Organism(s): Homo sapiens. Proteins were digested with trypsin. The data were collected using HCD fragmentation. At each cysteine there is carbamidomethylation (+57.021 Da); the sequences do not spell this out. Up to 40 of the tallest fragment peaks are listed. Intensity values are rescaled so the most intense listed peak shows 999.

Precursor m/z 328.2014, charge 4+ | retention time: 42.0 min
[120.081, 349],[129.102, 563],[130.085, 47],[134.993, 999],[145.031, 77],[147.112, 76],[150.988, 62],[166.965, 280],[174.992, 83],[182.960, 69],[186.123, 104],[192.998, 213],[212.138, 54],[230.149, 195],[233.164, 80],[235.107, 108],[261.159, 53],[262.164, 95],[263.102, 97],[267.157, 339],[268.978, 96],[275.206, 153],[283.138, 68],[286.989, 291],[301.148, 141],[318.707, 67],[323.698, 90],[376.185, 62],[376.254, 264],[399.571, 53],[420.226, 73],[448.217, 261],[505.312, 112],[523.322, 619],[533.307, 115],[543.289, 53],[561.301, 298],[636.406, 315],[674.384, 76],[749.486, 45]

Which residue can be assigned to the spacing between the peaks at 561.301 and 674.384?
They sit 113.083 apart, and that matches leucine or isoleucine (L/I) (residue mass 113.084).

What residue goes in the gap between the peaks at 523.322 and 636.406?
The interval measures 113.084 and matches leucine or isoleucine (L/I), residue mass 113.084.

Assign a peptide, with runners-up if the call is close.
IGKDFILFTKK
Confidence in the match: 0.99

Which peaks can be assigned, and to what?
147.112 (y1); 275.206 (y2); 376.254 (y3); 523.322 (y4); 262.164 (y4 2+); 636.406 (y5); 318.707 (y5 2+); 749.486 (y6); 399.571 (y10 3+); 561.301 (b5); 674.384 (b6); 129.102 (y1-H2O); 130.085 (y1-NH3); 505.312 (y4-H2O); 543.289 (b5-H2O); 533.307 (a5); 323.698 (prec-H2O 4+); 301.148 (internal-GKD); 376.185 (internal-DFI); 448.217 (internal-GKDF); 120.081 (Imm-F)

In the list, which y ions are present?
y1, y2, y3, y4, y5, y6 and y10.

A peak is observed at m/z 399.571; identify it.
The m/z 399.571 peak is y10 3+, meaning the last 10 residues (GKDFILFTKK), charge 3+.

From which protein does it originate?
MORC family CW-type zinc finger protein 1 (MORC1, Q86VD1), residues 110 to 120 (shared; other genes: 1).